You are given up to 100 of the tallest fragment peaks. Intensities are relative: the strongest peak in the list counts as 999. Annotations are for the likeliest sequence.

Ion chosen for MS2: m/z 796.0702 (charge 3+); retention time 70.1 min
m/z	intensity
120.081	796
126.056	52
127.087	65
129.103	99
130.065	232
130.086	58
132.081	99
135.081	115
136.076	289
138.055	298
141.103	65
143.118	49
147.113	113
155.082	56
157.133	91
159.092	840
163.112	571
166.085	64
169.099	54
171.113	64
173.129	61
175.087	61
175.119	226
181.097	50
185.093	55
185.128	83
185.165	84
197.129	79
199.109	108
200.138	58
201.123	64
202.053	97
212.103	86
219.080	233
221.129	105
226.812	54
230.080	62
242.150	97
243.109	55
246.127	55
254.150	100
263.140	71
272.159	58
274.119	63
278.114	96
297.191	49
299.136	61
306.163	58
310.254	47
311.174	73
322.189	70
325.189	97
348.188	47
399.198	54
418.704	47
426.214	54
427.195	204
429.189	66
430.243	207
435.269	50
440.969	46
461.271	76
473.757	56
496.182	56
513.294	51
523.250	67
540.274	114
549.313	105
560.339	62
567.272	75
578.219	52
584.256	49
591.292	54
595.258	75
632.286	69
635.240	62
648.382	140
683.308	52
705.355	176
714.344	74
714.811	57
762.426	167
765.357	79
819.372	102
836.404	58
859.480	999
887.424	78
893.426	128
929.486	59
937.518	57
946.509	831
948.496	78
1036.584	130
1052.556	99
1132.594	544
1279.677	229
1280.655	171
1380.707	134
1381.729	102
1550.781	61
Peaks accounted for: 120.08 (F immonium) | 136.08 (Y immonium) | 143.12 (GL-CO internal) | 155.08 (b_2-CH4SO) | 157.13 (LA-CO internal) | 159.09 (W immonium) | 171.11 (GL internal) | 175.12 (y_1) | 185.09 (SP internal) | 185.13 (LA internal) | 212.10 (PN internal) | 219.08 (b_2) | 242.15 (GLA internal) | 254.15 (GLT-H2O internal) | 272.16 (GLT internal) | 274.12 (WS internal) | 278.11 (YN internal) | 299.14 (SPN internal) | 311.17 (PNV internal) | 322.19 (y_2) | 430.24 (y_7^2+) | 435.27 (y_3) | 473.76 (y_8^2+) | 496.18 (b_4) | 549.31 (y_4) | 578.22 (b_5-NH3) | 595.26 (b_5) | 635.24 (b_6-NH3) | 648.38 (y_5) | 762.43 (y_6) | 765.36 (b_7) | 819.37 (b_8-NH3) | 836.40 (b_8) | 859.48 (y_7) | 893.43 (b_9) | 929.49 (y_8-NH3) | 937.52 (y_17-NH3^2+) | 946.51 (y_8) | 1132.59 (y_9) | 1279.68 (y_10) | 1380.71 (y_11) | 1550.78 (y_13)
Candidate peptides:
  AM[+15.9949]YNVGLAGLTFWSPNVNIFR: 99%
Chemical formula: C111H164N28O29S; Monoisotopic mass: 2385.1940 Da; Bonds covered: 17 of 20; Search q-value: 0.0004; From protein: Beta-xylosidase alpha-L-arabinofuranosidase 2-like (OLEA9_A062204, A0A8S0P6X0); Measured neutral mass: 2385.189 Da; Residues whose order the peaks leave open: A1-M2, Y3-N4, G6-L7

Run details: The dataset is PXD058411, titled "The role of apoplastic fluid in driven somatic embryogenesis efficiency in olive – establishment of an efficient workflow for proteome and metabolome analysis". Sample: Olea europaea subsp. europaea. Sample conditions: strain: cultivar Galega vulgar, embryogenic line; material: conditioned culture medium (secretome). Proteolysis: trypsin. Analysis was carried out on Orbitrap Exploris 240.